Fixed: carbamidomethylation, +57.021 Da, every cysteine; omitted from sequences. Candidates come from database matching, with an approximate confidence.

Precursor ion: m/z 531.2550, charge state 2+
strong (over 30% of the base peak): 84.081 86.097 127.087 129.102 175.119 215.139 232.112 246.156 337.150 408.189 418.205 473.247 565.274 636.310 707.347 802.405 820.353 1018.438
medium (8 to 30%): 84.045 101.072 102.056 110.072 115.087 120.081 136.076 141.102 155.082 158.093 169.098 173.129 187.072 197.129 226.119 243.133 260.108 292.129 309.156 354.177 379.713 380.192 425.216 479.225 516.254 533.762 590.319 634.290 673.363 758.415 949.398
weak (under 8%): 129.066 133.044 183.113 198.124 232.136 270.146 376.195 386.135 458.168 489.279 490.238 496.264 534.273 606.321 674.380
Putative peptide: CVESLPGSGR
Probability: 99%
PTMs: only the fixed ones | Theoretical neutral mass: 1060.4971 Da | Error: -1.6 ppm | Intensity explained: 23% | Bonds covered: 5 of 9 | Observed mass: 1060.495 Da | Stretches of unproven order: C1-V2, S4-L5, G7-G9
Peak assignments:
84.045 → Imm-E-18
86.097 → Imm-L/I
102.056 → Imm-E
133.044 → a1
158.093 → y1-17
175.119 → y1
232.112 → a2
260.108 → b2
376.195 → y4
458.168 → b4-18
473.247 → y5
673.363 → y7
802.405 → y8

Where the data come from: Source organism: Pseudomonas aeruginosa BWHPSA046. Sample conditions: strain: PAO1; material: total cell lysate; extract: streptavidin enrichment of desthiobiotin-clicked proteins. Protein digestion was performed with trypsin. Tandem mass spectra were obtained on Q Exactive Plus. Multiply charged fragments may be listed at their singly charged m/z, since the data were charge-deconvoluted.